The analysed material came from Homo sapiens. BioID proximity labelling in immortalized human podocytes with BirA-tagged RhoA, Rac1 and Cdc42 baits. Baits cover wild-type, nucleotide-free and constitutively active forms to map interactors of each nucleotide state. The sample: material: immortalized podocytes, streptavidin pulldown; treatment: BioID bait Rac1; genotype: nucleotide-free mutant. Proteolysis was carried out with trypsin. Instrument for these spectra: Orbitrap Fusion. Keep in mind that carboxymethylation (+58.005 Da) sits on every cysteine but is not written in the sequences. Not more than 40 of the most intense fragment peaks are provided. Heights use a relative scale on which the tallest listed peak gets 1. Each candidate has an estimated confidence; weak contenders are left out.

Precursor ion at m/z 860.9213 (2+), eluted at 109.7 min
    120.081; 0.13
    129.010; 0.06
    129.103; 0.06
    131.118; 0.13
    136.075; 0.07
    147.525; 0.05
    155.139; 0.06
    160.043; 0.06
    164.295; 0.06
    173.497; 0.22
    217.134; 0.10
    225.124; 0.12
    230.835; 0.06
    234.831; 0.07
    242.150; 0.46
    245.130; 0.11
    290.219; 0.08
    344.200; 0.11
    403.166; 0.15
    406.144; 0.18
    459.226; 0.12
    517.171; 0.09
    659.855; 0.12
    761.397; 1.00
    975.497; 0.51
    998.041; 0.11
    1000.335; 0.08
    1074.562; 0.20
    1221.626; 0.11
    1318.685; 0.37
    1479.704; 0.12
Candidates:
#1 LQCPFVDVPAGTYPR [90%]
Elemental formula: C78H117N19O23S
Theoretical neutral mass: 1719.8290 Da
Precursor error: -0.6 ppm
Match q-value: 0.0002
Organism: Homo sapiens
Precursor neutral mass: 1719.828 Da
Annotated peaks:
mz,ion
761.397,y7
975.497,y9
1074.562,y10
1221.626,y11
1318.685,y12
659.855,y12^2
1479.704,y13
242.150,b2
403.166,b3
225.124,b2-NH3
217.134,int(PF-CO)
245.130,int(PF)
344.200,int(PFV)
406.144,int(CPF)
459.226,int(PFVD)
120.081,imm. F
136.075,imm. Y